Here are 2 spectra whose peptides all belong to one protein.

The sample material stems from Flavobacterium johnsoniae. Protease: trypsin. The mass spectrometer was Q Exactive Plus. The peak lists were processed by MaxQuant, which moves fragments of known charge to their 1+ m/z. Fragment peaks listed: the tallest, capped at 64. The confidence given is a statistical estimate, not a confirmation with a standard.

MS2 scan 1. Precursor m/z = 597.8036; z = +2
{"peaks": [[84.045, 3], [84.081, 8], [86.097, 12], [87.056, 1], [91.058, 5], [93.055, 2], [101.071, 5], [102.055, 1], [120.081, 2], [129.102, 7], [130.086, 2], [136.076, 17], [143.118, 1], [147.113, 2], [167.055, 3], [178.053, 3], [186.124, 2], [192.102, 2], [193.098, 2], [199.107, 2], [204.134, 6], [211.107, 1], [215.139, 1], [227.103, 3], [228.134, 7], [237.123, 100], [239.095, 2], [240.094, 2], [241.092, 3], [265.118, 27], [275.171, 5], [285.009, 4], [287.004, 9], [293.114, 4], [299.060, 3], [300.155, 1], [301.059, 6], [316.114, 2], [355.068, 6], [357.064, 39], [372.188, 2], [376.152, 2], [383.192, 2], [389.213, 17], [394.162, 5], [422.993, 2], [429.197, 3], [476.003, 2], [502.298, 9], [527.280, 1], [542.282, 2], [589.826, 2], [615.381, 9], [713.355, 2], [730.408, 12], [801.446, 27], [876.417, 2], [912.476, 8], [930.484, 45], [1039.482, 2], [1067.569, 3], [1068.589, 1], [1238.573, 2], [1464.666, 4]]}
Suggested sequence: TYEADLINAGK
Conf.: 99%
Alternative assignments: none
Annotated peaks:
- imm E-H2O, 84.045
- imm K-NH3, 84.081
- imm L/I, 86.097
- imm N, 87.056
- imm E, 102.055
- y1-H2O, 129.102
- y1-NH3, 130.086
- imm Y, 136.076
- y1, 147.113
- y2-H2O, 186.124
- y2, 204.134
- internal IN, 228.134
- a2, 237.123
- b2, 265.118
- y3, 275.171
- internal YE, 293.114
- internal ADL, 300.155
- internal EAD, 316.114
- y4-NH3, 372.188
- b3-H2O, 376.152
- y4, 389.213
- b3, 394.162
- internal EADL, 429.197
- y5, 502.298
- y6, 615.381
- y7, 730.408
- y8, 801.446
- y9-H2O, 912.476
- y9, 930.484

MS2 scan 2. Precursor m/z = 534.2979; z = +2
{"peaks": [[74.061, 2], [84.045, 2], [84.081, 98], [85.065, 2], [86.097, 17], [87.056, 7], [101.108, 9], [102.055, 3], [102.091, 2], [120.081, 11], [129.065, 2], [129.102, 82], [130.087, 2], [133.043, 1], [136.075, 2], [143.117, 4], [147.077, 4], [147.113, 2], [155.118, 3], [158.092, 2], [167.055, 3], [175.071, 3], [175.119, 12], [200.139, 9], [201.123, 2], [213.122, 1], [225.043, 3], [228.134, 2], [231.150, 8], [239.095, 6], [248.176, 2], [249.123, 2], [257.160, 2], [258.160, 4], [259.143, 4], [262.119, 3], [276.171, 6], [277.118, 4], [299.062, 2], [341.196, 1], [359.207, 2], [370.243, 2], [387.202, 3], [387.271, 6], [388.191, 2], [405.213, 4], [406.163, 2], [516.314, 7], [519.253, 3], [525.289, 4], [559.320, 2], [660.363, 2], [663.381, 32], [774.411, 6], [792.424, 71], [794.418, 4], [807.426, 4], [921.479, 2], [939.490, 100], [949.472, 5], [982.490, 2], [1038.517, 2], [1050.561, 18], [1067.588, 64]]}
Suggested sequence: KFEFELVR
Conf.: 99%
Alternative assignments: none
Annotated peaks:
- imm E-H2O, 84.045
- imm K-NH3, 84.081
- imm L/I, 86.097
- a1, 101.108
- imm E, 102.055
- imm F, 120.081
- y1-NH3, 158.092
- y1, 175.119
- a2, 248.176
- internal FE-CO, 249.123
- y2-NH3, 257.160
- b2-H2O, 258.160
- b2-NH3, 259.143
- b2, 276.171
- internal FE, 277.118
- y3-NH3, 370.243
- b3-H2O, 387.202
- y3, 387.271
- b3-NH3, 388.191
- b3, 405.213
- internal EFE, 406.163
- y4, 516.314
- precursor-H2O++, 525.289
- y5, 663.381
- y6-H2O, 774.411
- y6, 792.424
- y7-H2O, 921.479
- y7, 939.490
- precursor, 1067.588

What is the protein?
PKD domain containing protein (Fjoh_1123, A5FKW5).

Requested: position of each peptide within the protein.
TYEADLINAGK (906-916), KFEFELVR (933-940).

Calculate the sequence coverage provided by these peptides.
The peptides include 19 of the 1097 residues of the protein (2%).